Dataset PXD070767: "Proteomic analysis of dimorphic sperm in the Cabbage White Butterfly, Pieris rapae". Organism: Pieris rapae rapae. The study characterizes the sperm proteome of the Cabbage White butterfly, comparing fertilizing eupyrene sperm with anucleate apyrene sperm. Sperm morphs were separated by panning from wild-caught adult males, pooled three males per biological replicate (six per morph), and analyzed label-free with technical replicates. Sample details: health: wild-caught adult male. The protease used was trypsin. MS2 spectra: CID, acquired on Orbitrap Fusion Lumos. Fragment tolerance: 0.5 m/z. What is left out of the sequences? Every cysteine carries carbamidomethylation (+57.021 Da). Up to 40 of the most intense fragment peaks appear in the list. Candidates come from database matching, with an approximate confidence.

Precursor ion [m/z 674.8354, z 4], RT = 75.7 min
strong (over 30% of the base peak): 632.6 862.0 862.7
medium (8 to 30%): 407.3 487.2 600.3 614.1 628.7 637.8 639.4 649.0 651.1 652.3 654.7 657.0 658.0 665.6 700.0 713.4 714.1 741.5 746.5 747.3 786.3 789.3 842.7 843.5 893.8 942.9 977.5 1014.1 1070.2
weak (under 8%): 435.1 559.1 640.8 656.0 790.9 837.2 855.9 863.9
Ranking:
- IGCEVIAASTDSHFTHLAWINTPR (confident, 99%)
Molecular formula: C119H182N34O36S | Monoisotopic mass: 2695.3177 Da | Backbone bonds with an ion: 7 of 23 | Neutral mass: 2695.312 Da
Marked peaks: 862.0 = y23+++, 786.3 = y6, 637.8 = b18+++, 652.3 = y17+++, 487.2 = y4, 977.5 = y17++, 600.3 = y5, 614.1 = b17+++, 700.0 = b19+++, 559.1 = b5